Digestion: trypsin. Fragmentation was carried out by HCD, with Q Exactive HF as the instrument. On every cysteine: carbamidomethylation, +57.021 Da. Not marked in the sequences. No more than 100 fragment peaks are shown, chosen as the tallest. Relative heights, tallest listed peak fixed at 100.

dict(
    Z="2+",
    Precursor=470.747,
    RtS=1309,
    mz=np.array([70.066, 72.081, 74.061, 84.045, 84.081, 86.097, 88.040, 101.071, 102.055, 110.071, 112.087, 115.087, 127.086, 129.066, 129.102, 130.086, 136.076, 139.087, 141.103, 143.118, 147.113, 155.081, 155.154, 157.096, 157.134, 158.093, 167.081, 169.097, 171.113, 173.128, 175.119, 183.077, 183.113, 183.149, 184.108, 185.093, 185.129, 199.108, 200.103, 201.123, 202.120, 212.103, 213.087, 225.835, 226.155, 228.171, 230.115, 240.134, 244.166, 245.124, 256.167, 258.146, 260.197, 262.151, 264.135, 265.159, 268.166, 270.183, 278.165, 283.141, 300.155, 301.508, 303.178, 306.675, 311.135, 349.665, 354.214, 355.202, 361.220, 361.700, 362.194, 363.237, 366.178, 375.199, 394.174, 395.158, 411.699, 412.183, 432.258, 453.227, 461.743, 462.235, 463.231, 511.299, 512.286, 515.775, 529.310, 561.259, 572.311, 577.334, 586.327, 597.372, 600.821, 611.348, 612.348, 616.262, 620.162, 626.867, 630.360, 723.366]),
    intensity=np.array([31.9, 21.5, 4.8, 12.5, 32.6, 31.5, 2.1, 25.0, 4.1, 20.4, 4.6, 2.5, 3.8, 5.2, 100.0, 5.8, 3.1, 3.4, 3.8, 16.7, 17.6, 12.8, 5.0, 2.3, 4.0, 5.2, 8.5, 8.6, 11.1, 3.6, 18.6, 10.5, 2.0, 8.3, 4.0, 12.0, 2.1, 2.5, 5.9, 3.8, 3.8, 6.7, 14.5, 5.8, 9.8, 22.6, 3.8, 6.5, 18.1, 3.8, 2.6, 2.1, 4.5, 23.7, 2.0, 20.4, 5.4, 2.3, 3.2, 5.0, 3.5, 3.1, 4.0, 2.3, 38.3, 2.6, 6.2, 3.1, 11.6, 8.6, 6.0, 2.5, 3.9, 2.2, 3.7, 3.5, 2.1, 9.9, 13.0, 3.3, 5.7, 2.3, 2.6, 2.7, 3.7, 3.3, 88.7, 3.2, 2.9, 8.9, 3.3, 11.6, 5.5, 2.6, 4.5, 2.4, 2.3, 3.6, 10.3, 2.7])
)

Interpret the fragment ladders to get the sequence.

Since the precursor at m/z 470.747 has charge 2+, its neutral mass is 939.479 Da.

Reading from the C-terminal end, the y series starts at water plus a proton (19.018):
y1 175.119: +156.101 = R
y2 262.151: +87.032 = S
y3 361.220: +99.069 = V
y4 432.258: +71.038 = A
y5 529.310: +97.052 = P
y6 630.360: +101.050 = T
Intact peptide (MH+) less the final y ion: 310.13 = a gap consistent with F + Y

b-ion ladder, read starting at the N-terminus, from a single proton (1.007):
b? 183.077: +182.070 = a gap, left open
b? 311.135: +128.058 = Q
b? 412.183: +101.048 = T

Reading, N- to C-terminus: [182.070]QTPAVSR (unresolved stretches are given as masses).

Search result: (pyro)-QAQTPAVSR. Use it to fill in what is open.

Gap 182.070 -> (pyro)-QA (182.069)
Its calculated mass is 939.477 Da, and the precursor gives 939.479.

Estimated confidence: 0.99
Annotated peaks:
70.066  immonium P
72.081  immonium V
74.061  immonium T
84.045  a1+
101.071  immonium Q
112.087  immonium R-NH3
155.081  a2+
158.093  y1-NH3+
175.119  y1+
183.077  b2+
240.134  internal-AVS-H2O
245.124  y2-NH3+
258.146  internal-AVS
262.151  y2+
265.159  y5++
268.166  internal-PAV
283.141  a3+
306.675  y6-H2O++
311.135  b3+
361.220  y3+
394.174  b4-H2O+
395.158  b4-NH3+
412.183  b4+
432.258  y4+
461.743  precursor-H2O++
462.235  precursor-NH3++
511.299  y5-H2O+
512.286  y5-NH3+
529.310  y5+
612.348  y6-H2O+
630.360  y6+